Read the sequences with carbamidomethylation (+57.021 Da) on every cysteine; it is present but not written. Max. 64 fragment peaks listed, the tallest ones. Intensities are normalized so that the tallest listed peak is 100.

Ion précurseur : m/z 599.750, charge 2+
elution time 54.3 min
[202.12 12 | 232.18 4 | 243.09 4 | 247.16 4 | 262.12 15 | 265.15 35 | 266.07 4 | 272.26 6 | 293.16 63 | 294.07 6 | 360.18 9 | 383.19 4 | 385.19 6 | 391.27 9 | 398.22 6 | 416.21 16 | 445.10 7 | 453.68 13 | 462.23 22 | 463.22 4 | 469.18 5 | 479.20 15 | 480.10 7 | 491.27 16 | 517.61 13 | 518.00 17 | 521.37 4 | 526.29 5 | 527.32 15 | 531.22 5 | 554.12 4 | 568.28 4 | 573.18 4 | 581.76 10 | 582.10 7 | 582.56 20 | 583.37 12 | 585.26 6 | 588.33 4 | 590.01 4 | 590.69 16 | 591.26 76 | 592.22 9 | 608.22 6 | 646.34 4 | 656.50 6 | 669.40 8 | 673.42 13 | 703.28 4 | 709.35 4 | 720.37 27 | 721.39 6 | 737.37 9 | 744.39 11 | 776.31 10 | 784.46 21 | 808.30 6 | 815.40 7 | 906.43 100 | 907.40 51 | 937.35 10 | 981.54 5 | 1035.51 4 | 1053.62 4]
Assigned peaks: 262.12 -> y2 +SR, 391.27 -> y3 +E, 462.23 -> y4 +A, 591.26 -> y5 +E, 720.37 -> y6 +E, 906.43 -> y7 +W, 453.68 -> y7++, 1035.51 -> y8 +E, 293.16 -> b2 +YE, 479.20 -> b3 +W, 608.22 -> b4 +E, 737.37 -> b5 +E, 808.30 -> b6 +A, 937.35 -> b7 +E, 573.18 -> y5-H2O, 703.28 -> y6-NH3, 265.15 -> a2, 709.35 -> a5, 590.69 -> p-H2O++, 463.22 -> y4 M+1, 592.22 -> y5 M+1, 721.39 -> y6 M+1, 907.40 -> y7 M+1
Proposed peptides:
1. YEWEEAESR, 99%
Molecular formula: C52H71N13O20
Calculated mass: 1197.4938 Da
Bond coverage: 7 of 8
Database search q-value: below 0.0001
Source protein: phenylalanine--tRNA ligase (AB1Y20_001327, A0AB34KAJ1)
Position in protein: 401-409
Protein's organism: Prymnesium parvum

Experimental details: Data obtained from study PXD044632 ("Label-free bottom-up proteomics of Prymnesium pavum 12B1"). Organism: Prymnesium parvum. Bottom-up label-free proteomics of the haptophyte alga Prymnesium parvum strain 12B1, aimed at finding tryptic peptides that confirm expression of the putative giant PKZILLA polyketide synthase proteins. One cell pellet was digested and injected three times as technical replicates. Sample details: strain: 12B1; material: lyophilized cell pellet; extract: tryptic peptides (urea/SDS lysate). Protein digestion was performed with trypsin. The peptide ions were fragmented by CID; the mass spectrometer was Orbitrap Fusion. Low-resolution MS/MS; allow 0.5 m/z on fragment masses.